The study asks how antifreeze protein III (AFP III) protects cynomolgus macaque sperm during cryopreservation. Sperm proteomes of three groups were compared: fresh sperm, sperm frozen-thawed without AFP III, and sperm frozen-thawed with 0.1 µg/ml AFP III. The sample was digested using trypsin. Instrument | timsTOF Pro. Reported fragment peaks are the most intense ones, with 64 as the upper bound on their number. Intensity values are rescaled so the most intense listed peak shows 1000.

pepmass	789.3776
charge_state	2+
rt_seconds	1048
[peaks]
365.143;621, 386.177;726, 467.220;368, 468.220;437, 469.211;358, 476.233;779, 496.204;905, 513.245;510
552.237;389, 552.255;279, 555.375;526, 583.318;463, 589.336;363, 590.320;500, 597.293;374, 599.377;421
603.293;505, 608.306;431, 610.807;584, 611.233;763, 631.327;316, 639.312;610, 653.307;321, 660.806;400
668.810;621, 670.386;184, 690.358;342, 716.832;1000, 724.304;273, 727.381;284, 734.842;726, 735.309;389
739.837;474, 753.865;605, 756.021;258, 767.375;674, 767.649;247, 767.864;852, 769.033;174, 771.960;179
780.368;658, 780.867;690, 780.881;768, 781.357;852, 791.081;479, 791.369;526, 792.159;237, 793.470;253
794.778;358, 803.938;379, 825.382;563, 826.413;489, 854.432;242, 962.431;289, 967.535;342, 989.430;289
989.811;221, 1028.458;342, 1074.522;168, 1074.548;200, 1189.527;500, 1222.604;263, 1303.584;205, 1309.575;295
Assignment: ATEGHDLQHISNQK
Posterior probability: 70%
Observed mass: 1576.741 Da
Peak annotations: y4 476.23, b5 496.20, y5 589.34, b6 611.23, b7 724.30, y13 2+ 753.87, prec-H2O 2+ 780.37, prec-NH3 2+ 780.87, y7 854.43, y8 967.54, b9 989.43, b11 1189.53, b12 1303.58